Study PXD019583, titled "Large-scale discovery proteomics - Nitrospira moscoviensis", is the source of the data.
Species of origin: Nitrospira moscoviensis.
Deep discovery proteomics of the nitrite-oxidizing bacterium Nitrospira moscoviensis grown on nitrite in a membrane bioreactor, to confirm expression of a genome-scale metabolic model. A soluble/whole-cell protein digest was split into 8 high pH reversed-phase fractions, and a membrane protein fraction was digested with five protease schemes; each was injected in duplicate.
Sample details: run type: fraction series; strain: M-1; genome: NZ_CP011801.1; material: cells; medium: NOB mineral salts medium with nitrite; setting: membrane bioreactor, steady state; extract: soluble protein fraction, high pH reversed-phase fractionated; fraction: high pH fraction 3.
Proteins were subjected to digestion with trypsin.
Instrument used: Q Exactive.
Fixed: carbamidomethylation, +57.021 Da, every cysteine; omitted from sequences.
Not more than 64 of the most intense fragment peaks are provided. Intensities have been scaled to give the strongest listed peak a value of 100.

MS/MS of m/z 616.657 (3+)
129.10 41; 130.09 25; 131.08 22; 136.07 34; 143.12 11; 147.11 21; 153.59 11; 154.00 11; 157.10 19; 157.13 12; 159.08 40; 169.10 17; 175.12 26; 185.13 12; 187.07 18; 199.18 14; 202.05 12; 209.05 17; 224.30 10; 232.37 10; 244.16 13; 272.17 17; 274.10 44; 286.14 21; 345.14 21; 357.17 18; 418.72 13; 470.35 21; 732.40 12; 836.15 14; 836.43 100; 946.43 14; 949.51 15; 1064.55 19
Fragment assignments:
| m/z | ion |
|---|---|
| 175.12 | y1 |
| 836.43 | y7 |
| 418.72 | y7²⁺ |
| 949.51 | y8 |
| 1064.55 | y9 |
| 159.08 | b2 |
| 274.10 | b3 |
| 345.14 | b4 |
| 131.08 | a2 |
| 129.10 | internal VG-CO |
| 157.10 | internal VG |
| 157.13 | internal AI-CO |
| 185.13 | internal AI |
| 187.07 | internal AD |
| 286.14 | internal DAV |
| 357.17 | internal IQD |
Sequence: SADAVVGAIDIPIQDAHR 0.90
Backbone bonds with an ion: 7 of 17
Species: Nitrospira moscoviensis
Observed mass: 1846.949 Da